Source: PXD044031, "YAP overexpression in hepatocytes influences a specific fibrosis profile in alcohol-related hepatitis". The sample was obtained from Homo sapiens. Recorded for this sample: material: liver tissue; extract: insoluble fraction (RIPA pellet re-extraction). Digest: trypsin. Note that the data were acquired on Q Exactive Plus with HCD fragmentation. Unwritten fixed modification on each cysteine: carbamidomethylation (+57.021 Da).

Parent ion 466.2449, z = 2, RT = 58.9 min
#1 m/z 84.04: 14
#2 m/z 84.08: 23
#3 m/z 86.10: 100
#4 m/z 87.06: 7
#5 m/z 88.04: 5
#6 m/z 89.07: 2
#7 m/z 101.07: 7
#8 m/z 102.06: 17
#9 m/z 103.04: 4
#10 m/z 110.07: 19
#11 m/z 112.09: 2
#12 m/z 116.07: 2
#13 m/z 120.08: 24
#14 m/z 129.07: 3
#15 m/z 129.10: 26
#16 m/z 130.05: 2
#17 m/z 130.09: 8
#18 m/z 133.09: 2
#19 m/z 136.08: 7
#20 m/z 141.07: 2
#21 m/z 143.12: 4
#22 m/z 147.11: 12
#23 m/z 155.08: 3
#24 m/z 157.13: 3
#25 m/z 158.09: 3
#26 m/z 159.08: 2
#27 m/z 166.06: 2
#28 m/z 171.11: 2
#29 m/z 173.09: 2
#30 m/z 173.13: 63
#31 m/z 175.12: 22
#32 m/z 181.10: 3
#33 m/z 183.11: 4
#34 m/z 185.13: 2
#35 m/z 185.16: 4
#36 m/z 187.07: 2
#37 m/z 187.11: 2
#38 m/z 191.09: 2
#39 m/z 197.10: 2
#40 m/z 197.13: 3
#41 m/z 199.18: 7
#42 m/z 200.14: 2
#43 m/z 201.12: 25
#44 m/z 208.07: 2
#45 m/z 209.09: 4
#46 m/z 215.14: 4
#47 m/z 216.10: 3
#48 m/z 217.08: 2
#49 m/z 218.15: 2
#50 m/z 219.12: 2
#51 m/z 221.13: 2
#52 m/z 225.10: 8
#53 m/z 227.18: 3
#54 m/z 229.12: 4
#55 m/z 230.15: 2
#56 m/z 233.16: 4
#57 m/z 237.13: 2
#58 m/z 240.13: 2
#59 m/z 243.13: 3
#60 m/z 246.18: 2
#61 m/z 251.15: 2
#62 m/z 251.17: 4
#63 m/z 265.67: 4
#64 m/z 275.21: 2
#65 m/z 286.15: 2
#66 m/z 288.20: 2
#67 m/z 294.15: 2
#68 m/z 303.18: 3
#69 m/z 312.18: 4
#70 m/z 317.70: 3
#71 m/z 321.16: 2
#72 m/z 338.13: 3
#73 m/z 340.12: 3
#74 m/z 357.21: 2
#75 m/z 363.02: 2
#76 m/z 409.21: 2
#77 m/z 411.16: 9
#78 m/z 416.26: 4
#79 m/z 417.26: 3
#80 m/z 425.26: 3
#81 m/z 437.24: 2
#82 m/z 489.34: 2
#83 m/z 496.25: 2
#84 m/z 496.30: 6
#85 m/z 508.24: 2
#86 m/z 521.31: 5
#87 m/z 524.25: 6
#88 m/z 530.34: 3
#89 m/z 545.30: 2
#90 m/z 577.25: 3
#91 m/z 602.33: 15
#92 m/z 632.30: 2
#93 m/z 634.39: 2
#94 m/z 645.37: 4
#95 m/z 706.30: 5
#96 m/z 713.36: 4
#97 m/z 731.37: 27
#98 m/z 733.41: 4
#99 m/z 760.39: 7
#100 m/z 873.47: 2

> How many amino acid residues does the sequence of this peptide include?
The peptide is 8 residues long.

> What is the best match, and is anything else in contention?
SLEGELQR
Confidence: 0.99
Runners-up: none

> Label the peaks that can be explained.
y1	175.12
y2	303.18
y3	416.26
y4	545.30
y5	602.33
y6	731.37
b2	201.12
y1-17	158.09
y2-17	286.15
y6-18	713.36
b2-18	183.11
a2	173.13
internal EG-28	159.08
internal EG	187.07
internal LE-28	215.14
internal LE	243.13
imm(E-18)	84.04
imm(L/I)	86.10
imm(Q)	101.07
imm(E)	102.06
imm(R-17)	112.09